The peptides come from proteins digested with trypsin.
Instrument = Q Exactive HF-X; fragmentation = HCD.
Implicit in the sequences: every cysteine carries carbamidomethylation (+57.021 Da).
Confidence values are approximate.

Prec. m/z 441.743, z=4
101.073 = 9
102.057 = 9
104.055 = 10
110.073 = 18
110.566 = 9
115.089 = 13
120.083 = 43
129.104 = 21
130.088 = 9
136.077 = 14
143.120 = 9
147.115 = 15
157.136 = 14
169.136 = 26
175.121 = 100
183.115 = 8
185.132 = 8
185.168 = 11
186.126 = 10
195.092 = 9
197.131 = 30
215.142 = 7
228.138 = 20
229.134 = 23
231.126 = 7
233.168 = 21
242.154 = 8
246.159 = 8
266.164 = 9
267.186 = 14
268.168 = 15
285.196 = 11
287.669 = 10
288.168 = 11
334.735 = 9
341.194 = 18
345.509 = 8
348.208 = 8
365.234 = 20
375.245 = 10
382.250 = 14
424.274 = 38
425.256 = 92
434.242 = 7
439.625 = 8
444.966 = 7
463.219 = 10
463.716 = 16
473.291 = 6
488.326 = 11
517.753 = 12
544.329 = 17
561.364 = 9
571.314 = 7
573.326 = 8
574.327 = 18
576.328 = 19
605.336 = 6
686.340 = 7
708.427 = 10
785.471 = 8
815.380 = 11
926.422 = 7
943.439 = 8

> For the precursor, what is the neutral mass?
The calculation (m/z − 1.00728) × 4 returns 1762.943 Da.

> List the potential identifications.
KHVPVFIQEDMVGHK
ID confidence: 99%
Could also be: none found

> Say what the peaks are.
120.083 imm. F, 129.104 y1-H2O, 365.234 b3, 110.073 imm. H, 341.194 y3, 544.329 b5-NH3, 463.716 y8-NH3²⁺, 147.115 y1, 815.380 y7, 708.427 b6, 104.055 imm. M, 463.219 y8-H2O²⁺, 130.088 y1-NH3, 101.073 imm. Q, 266.164 b2, 102.057 imm. E, 348.208 b3-NH3, 943.439 y8, 926.422 y8-NH3, 571.314 y5, 686.340 y6